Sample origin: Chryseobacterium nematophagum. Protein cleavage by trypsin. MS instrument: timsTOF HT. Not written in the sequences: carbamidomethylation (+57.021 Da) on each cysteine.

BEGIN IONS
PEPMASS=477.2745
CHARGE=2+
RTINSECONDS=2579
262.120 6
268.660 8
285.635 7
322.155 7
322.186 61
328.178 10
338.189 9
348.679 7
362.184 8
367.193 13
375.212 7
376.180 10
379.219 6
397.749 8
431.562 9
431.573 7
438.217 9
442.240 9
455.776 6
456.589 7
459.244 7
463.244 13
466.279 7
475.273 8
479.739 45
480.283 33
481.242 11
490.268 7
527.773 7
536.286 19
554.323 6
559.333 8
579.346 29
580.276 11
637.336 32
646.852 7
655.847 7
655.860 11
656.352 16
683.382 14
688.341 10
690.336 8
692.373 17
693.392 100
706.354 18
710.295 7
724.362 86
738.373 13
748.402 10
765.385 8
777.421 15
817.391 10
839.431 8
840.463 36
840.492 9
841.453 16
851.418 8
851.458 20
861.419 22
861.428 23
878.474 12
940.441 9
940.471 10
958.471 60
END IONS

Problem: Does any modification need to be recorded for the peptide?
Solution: No, none to report.

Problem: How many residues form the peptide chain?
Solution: Peptide length = 8 residues.

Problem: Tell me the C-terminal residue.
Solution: The residue is lysine (K).

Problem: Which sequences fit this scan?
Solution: LFNVLGYK - almost certain, 99%

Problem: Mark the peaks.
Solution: 367.193 -> y3, 480.283 -> y4, 579.346 -> y5, 693.392 -> y6, 840.463 -> y7

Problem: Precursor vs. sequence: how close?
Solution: The calculated m/z is 477.2764, so the error is -3.9 ppm.